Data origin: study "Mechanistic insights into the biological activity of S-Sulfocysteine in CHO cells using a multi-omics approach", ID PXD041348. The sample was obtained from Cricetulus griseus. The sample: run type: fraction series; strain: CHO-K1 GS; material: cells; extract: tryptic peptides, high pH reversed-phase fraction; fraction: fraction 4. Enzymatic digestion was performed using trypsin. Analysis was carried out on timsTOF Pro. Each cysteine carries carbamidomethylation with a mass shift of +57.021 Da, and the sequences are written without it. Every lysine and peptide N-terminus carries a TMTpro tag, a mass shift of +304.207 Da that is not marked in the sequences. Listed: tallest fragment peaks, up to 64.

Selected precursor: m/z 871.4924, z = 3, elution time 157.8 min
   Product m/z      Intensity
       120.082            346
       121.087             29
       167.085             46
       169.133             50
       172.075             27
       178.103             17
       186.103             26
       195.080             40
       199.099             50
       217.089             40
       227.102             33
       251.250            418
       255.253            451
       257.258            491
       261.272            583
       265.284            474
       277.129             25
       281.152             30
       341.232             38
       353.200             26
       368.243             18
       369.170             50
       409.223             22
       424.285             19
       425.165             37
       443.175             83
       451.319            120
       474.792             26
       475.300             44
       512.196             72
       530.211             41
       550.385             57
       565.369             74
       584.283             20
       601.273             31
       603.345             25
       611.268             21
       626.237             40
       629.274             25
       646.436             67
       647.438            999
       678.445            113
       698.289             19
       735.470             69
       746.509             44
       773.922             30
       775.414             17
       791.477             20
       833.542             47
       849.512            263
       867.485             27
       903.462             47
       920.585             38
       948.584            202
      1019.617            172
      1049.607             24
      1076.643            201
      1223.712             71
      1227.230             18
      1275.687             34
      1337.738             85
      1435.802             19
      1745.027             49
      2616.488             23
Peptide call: FLLGNVAGFNPETDSVPVK
Estimated confidence: 0.99
Could also be: nothing close
PTMs: only the fixed ones
Elemental formula: C108[13C]14H192N24[15N]4O34
Calculated monoisotopic mass: 2611.4507 Da
Precursor error: +1.8 ppm
Intensity explained: 48%
Bond coverage: 16 of 18
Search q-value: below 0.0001
Labelled peaks:
- 120.082: imm. F
- 121.087: imm. F M+1
- 227.102: int(PE)
- 424.285: a1
- 443.175: int(PETD)
- 451.319: y1
- 474.792: y6++
- 530.211: int(PETDS)
- 550.385: y2
- 565.369: b2
- 629.274: int(PETDSV)
- 647.438: y3
- 678.445: b3
- 735.470: b4
- 746.509: y4
- 833.542: y5
- 849.512: b5
- 920.585: a6
- 948.584: b6
- 1019.617: b7
- 1049.607: y7
- 1076.643: b8
- 1223.712: b9
- 1275.687: y9
- 1337.738: b10